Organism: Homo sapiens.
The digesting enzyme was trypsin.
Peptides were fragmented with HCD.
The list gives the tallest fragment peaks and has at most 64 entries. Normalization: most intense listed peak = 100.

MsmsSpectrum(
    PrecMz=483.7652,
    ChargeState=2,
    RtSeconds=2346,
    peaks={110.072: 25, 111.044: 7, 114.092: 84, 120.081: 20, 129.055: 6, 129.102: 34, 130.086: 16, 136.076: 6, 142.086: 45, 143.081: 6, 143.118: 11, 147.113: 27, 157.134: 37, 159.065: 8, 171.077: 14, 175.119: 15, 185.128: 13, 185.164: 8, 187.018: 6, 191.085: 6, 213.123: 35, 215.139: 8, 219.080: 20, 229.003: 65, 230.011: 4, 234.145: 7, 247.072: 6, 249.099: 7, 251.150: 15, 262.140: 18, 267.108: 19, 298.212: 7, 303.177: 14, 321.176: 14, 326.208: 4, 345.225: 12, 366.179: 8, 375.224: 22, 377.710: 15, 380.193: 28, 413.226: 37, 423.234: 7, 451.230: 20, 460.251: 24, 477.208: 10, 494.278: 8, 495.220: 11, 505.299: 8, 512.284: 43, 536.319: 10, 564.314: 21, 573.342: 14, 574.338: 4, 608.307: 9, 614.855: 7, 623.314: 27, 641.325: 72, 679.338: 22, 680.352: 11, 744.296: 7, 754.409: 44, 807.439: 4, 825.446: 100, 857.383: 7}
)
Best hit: (ac)-VAIEHLDK
Probability correct: 99%
Calculated monoisotopic mass: 965.5182 Da
Matched intensity: 63%
Stretches of unproven order: none
Peak assignments: 110.072 imm H, 114.092 a1, 129.102 y1-H2O, 130.086 y1-NH3, 142.086 b1, 147.113 y1, 185.128 a2, 213.123 b2, 249.099 internal EH-H2O, 251.150 internal HL, 262.140 y2, 267.108 internal EH, 298.212 a3, 326.208 b3, 366.179 internal HLD, 375.224 y3, 377.710 y6(2+), 380.193 internal IEH, 413.226 y7(2+), 451.230 internal AIEH, 494.278 y4-H2O, 495.220 internal EHLD, 512.284 y4, 623.314 y5-H2O, 641.325 y5, 754.409 y6, 807.439 y7-H2O, 825.446 y7